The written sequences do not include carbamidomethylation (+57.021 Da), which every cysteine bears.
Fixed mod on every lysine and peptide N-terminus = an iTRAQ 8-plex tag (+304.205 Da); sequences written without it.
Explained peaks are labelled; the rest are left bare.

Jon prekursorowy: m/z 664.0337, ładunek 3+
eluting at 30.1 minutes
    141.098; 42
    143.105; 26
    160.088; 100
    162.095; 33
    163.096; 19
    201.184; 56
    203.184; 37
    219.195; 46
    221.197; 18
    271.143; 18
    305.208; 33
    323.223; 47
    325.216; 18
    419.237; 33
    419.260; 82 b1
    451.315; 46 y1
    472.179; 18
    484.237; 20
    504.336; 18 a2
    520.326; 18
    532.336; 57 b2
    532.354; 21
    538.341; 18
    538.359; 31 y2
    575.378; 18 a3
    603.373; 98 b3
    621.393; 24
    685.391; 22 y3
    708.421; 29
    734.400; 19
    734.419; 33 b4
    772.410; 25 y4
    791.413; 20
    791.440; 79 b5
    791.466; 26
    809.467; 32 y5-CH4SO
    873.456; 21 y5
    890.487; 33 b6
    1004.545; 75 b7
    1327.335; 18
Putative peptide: NLAMGVNLTSM[Oxidation]SK
Est. probability: 99%
Elemental formula: C70[13C]14H148N22[15N]2O26S2
Calculated monoisotopic mass: 1989.0848 Da
Explained intensity: 47%
Bonds covered: 12 of 12
From protein: Proliferating cell nuclear antigen (Pcna, P17918)
Location: 65-77
Neutral mass: 1989.079 Da

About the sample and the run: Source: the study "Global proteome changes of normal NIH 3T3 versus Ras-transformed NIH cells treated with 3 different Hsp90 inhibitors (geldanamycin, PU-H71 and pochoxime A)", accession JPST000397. The sample analysed here came from Mus musculus. Recorded for this sample: material: cultured fibroblast cells; time: 24 h treatment; medium: DMEM with 10% fetal bovine serum; mixed in run: normal NIH-3T3 and Ras-transformed NIH-3T3 cells treated with vehicle (DMSO), geldanamycin, PU-H71 or pochoxime A. The digest was prepared with trypsin. Spectrometer: TripleTOF 5600.